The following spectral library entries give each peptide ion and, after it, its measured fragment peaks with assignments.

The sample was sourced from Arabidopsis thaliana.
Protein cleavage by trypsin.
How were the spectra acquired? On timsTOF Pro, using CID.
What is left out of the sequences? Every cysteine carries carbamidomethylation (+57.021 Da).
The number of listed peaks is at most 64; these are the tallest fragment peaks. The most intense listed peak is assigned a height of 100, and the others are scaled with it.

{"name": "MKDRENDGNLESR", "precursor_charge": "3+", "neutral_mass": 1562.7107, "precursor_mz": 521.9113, "ions": [[1563.7344, 100, "parent"], [1432.7008, 56, "y12"], [1304.5928, 47, "y11"], [504.2819, 19, "y4"], [1031.4697, 17], [675.3557, 16, "y6"], [618.3267, 13, "y5"], [391.1973, 12, "y3"], [654.3122, 9], [262.1582, 8], [815.3809, 8], [490.9004, 7], [573.2757, 7], [998.4878, 7], [658.3190, 6, "y6-NH3"], [644.7946, 5], [1414.6906, 5, "y12-H2O"], [644.3027, 5], [478.2325, 5, "y12+++"], [566.2881, 4], [447.6818, 4], [652.8264, 4], [513.7104, 4], [313.6549, 4], [485.5735, 4], [466.2156, 4], [757.3552, 4], [393.2055, 4], [630.2881, 4], [369.1815, 3], [595.7827, 3, "y10++ 13C"], [690.8286, 3], [506.5867, 3], [601.3669, 3], [488.9124, 3], [391.2127, 3], [428.6911, 3], [396.7024, 3], [533.2388, 3], [478.1652, 3], [421.1481, 3], [914.4153, 3], [705.3330, 3], [240.1356, 3], [595.2816, 3, "y10++"], [486.2600, 2], [495.2215, 2], [588.2767, 2], [759.3827, 2], [387.6842, 2, "b6++"], [465.7080, 2], [514.2652, 2], [555.2898, 2], [685.4227, 2], [1060.4595, 2, "b9"], [490.9206, 2], [578.7618, 2, "b10-NH3++"], [721.8438, 2], [360.6660, 2], [687.2960, 2], [687.3959, 2], [723.3515, 2], [792.3878, 2], [445.7072, 2]]}
Assignment confidence: 0.99

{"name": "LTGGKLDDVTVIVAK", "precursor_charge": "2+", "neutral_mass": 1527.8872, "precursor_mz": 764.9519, "ions": [[1528.9137, 100], [1415.8287, 17, "y14"], [708.4128, 8, "y14++"], [1528.9949, 6], [1000.5457, 3, "b10"], [629.3859, 3, "y12++"], [959.5259, 3, "y9"], [430.3071, 3, "y4"], [986.5272, 3], [1134.8633, 2], [540.1886, 2], [756.4642, 2], [297.1952, 2], [541.3008, 2, "b11-H2O++"], [756.8146, 2], [936.4130, 2], [505.2108, 2], [652.3367, 2], [254.1676, 2], [430.3210, 2], [599.8054, 2], [983.5343, 2], [551.2795, 2], [353.1855, 2], [658.9057, 2], [570.3563, 2, "b6"], [708.4318, 2], [747.4589, 2], [1233.5135, 2], [635.8601, 2], [607.8446, 2], [629.8763, 2], [685.3863, 2, "b7"], [344.2015, 2], [536.3253, 2], [279.1392, 2], [555.2748, 2], [1016.5334, 2], [550.3062, 1, "b11++"], [1065.6187, 1], [886.5818, 1], [644.3463, 1], [685.4053, 1], [526.3413, 1], [755.9669, 1], [699.9293, 1], [453.2562, 1], [659.3845, 1], [255.1540, 1], [317.2191, 1, "y3"], [625.3185, 1], [629.9042, 1], [630.3309, 1], [1053.2994, 1], [536.8112, 1, "y10++"], [600.3815, 1], [567.2565, 1], [597.8691, 1], [592.3185, 1], [626.3401, 1], [685.3417, 1], [1297.7855, 1], [883.3569, 1], [667.2661, 1]]}
Assignment confidence: 0.99

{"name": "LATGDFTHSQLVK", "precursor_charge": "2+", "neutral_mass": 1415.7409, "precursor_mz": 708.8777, "ions": [[1232.6451, 100, "y11"], [1303.6809, 93, "y12"], [1286.6770, 57, "y12-NH3"], [1398.7639, 57], [566.3013, 48, "y10++"], [812.4752, 33, "y7"], [711.4500, 30], [617.8494, 25], [537.7883, 24, "y9++"], [699.8765, 22, "parent-H2O++"], [1058.5181, 19, "b10"], [987.4723, 18], [575.2601, 17], [814.4005, 15], [574.3552, 15, "y5"], [666.3700, 14], [959.5188, 14], [575.3655, 13], [826.4485, 13], [437.6927, 13], [586.8016, 12], [474.2575, 12], [728.3086, 12], [603.3323, 12], [612.8181, 11], [655.3147, 10], [828.5289, 10], [524.2655, 10], [325.2096, 10], [960.5630, 10], [373.1963, 10], [387.1963, 10], [458.2732, 10], [589.3485, 10], [587.3406, 10], [594.8154, 10], [1031.6350, 9], [246.1810, 9, "y2"], [1197.6334, 9], [688.3586, 9], [699.8999, 9], [987.4380, 9], [246.1910, 9], [521.7618, 9], [751.0209, 9], [323.2155, 8], [620.1758, 8], [933.4979, 8], [538.3290, 8], [607.8314, 8], [208.0732, 8], [231.1238, 8], [425.1815, 8], [558.2592, 8], [608.3226, 8, "y11-NH3++"], [649.3208, 8], [388.2287, 8], [686.8628, 8], [813.4252, 8], [958.4995, 8], [538.2995, 7], [551.3392, 7], [670.2780, 7], [729.4282, 7]]}
Assignment confidence: 0.99